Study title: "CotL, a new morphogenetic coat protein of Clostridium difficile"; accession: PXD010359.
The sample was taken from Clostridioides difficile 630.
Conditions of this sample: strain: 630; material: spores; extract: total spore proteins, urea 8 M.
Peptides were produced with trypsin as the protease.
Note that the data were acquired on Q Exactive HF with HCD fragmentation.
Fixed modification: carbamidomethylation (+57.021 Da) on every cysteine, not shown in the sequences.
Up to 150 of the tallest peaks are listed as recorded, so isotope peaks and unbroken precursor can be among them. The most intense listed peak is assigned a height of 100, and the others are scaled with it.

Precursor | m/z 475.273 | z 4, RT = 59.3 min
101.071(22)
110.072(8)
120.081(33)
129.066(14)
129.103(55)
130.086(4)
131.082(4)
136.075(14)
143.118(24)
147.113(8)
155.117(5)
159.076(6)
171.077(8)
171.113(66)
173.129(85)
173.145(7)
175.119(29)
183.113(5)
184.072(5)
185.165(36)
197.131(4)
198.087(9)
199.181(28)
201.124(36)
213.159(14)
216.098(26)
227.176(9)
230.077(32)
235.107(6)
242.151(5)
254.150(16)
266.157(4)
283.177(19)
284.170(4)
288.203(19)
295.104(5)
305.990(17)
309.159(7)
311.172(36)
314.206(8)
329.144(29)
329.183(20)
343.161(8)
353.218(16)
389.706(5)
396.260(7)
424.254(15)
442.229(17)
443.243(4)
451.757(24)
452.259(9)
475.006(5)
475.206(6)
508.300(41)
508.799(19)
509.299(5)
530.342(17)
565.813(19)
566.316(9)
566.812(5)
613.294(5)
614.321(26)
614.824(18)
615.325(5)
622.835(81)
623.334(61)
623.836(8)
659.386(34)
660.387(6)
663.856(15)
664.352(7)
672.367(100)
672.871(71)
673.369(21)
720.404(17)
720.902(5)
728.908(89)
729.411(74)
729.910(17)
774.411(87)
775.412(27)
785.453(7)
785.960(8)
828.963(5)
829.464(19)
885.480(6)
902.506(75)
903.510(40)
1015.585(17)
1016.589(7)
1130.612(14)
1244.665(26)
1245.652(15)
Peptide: LGASIIVNDIKDENKLR (0.99)
Elemental formula: C82H144N24O27
Calculated monoisotopic mass: 1897.0633 Da
Intensity explained: 85%
Species: Clostridioides difficile
Order not shown by the fragments: L1-G2, N14-K15
Peaks accounted for: 672.367 y11^2, 728.908 y12^2, 774.411 y6, 173.129 SI-28 internal, 622.835 y10^2, 902.506 y7, 729.411 y12^2 isotope, 672.871 y11^2 isotope, 171.113 b2, 623.334 y10^2 isotope, 508.300 y8^2, 903.510 y7 isotope, 201.124 SI internal, 311.172 b4-18, 185.165 IV-28 internal, 659.386 y5, 230.077 ND internal, 175.119 y1, 329.144 VND internal, 199.181 II-28 internal, 775.412 y6 isotope, 614.321 y10-17^2, 216.098 GAS internal, 1244.665 y10, 451.757 y7^2, 143.118 a2, 101.071 GA-28 internal, 673.369 y11^2 2nd isotope, 329.183 b4, 288.203 y2, 508.799 y8^2 isotope, 565.813 y9^2, 614.824 y10-17^2 isotope, 729.910 y12^2 2nd isotope, 1015.585 y8, 720.404 y12-17^2, 442.229 IVND internal, 530.342 y4, 424.254 b5-18, 663.856 y11-17^2, 129.066 GA internal, 1130.612 y9, 213.159 IV internal, 566.316 y9^2 isotope, 198.087 GAS-18 internal, 227.176 II internal, 452.259 y7^2 isotope, 623.836 y10^2 2nd isotope, 314.206 SII internal, 343.161 NDI internal, 785.960 y13^2 isotope, 785.453 y13^2, 664.352 y11-17^2 isotope, 1016.589 y8 isotope, 660.387 y5 isotope, 885.480 y7-17, 159.076 AS internal, 242.151 b3, 720.902 y12-17^2 isotope, 615.325 y10-17^2 2nd isotope, 828.963 y14^2, 509.299 y8^2 2nd isotope, 183.113 SI-18 internal, 566.812 y9^2 2nd isotope, 131.082 AS-28 internal, 443.243 y7-17^2